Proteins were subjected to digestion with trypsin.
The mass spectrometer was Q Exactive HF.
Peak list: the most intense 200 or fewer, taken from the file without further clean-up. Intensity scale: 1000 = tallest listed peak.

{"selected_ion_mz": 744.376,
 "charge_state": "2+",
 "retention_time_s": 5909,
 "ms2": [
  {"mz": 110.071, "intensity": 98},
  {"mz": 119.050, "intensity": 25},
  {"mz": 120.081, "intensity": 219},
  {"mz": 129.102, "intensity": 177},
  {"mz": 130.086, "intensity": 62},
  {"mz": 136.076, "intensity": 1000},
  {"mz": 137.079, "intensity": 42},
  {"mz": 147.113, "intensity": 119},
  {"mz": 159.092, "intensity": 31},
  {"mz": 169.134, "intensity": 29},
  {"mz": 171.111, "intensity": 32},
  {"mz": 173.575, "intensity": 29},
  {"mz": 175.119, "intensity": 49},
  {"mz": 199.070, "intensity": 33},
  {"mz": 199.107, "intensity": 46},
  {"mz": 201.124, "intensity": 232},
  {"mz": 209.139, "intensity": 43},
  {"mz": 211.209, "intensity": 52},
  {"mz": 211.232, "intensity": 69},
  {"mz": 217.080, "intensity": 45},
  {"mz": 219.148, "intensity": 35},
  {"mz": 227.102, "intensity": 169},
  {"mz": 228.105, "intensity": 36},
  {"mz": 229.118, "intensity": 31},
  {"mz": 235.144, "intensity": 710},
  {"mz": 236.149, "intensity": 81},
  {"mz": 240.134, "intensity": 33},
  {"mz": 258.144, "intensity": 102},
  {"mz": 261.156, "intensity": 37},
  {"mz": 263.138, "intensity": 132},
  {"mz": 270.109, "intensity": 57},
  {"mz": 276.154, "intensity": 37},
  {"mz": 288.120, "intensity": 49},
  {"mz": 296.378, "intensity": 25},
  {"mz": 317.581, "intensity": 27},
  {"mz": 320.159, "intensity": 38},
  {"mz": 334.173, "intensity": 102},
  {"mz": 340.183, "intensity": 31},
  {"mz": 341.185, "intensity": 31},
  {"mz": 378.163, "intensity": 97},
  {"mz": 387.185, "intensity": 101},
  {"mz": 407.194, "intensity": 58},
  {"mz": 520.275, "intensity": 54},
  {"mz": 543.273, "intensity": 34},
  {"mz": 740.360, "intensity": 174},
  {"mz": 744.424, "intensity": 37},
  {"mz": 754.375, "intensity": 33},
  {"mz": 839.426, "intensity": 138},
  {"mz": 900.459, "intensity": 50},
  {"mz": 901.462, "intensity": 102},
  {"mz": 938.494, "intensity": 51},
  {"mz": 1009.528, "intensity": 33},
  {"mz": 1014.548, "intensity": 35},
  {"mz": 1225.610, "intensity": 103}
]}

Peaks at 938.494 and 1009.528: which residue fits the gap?
The residue mass of alanine (A) is 71.037, which matches the gap of 71.034.

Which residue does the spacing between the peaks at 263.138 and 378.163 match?
Here the gap is 115.025, a match for aspartate (D) with its residue mass of 115.027.

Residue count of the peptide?
A total of 13 residues.

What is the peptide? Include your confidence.
YVDTAVVGYLMQ[+0.9840]K, near certain

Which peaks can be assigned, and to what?
129.102 is y1-H2O; 130.086 is y1-NH3; 136.076 is imm(Y); 137.079 is imm(Y) iso1; 147.113 is y1; 171.111 is internal AV; 199.070 is internal DT-H2O; 217.080 is internal DT; 235.144 is a2; 236.149 is a2 iso1; 258.144 is y2-H2O; 263.138 is b2; 270.109 is internal DTA-H2O; 276.154 is y2; 288.120 is internal DTA; 320.159 is internal VGY; 334.173 is internal GYL; 378.163 is b3; 387.185 is internal VDTA; 407.194 is y3; 520.275 is y4; 740.360 is y6; 839.426 is y7; 938.494 is y8; 1009.528 is y9; 1225.610 is y11

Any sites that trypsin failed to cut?
No, none.

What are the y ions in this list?
y1, y2, y3, y4, y6, y7, y8, y9 and y11.